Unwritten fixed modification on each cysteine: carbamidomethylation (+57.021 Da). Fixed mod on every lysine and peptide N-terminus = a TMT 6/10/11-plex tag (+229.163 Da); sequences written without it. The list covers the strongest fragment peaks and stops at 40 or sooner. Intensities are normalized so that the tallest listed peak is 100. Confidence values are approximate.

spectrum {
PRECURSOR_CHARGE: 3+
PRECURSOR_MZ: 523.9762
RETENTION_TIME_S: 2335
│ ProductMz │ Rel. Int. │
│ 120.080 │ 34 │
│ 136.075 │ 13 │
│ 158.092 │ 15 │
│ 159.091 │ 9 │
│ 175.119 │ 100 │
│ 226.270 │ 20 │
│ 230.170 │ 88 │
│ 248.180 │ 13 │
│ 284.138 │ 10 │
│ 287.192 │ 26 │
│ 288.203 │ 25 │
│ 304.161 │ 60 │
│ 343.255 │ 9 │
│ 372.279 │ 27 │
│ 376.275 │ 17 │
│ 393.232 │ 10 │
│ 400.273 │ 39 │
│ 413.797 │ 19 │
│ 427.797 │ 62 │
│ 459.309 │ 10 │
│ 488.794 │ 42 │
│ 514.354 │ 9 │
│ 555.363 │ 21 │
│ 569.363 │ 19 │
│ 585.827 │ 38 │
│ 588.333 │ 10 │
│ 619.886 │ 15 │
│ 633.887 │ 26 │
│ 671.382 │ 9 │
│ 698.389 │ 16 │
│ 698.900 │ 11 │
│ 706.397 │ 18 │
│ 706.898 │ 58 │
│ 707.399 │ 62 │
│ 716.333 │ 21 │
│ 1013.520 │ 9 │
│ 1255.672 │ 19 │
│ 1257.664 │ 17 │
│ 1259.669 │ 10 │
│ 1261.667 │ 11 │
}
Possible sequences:
* GLPKPWEER [confident, 99%]
Modifications: only the fixed ones
Elemental formula: C67[13C]8H118N16[15N]2O18
Monoisotopic mass: 1568.9081 Da
Precursor error: -0.8 ppm
Backbone bonds with an ion: 6 of 8
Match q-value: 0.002
Protein match: Putative RNA-binding protein 15B (RBM15B, Q8NDT2)
Location: 585-593
Identified fragments:
- 158.092: y1-NH3
- 159.091: imm W
- 175.119: y1
- 230.170: intact tag
- 284.138: PW internal
- 287.192: b1
- 304.161: y2
- 372.279: a2
- 400.273: b2
- 427.797: b4^2
- 569.363: b6^2
- 585.827: y7^2
- 633.887: b7^2
- 716.333: y5

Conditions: The sample was taken from Homo sapiens. Sample details: strain: SaOS-2; material: osteosarcoma cells; tmt mix: MST4 overexpression and empty vector control, three replicates each. Cleaved with trypsin. Instrument used: Orbitrap Fusion. Fragmentation used: HCD.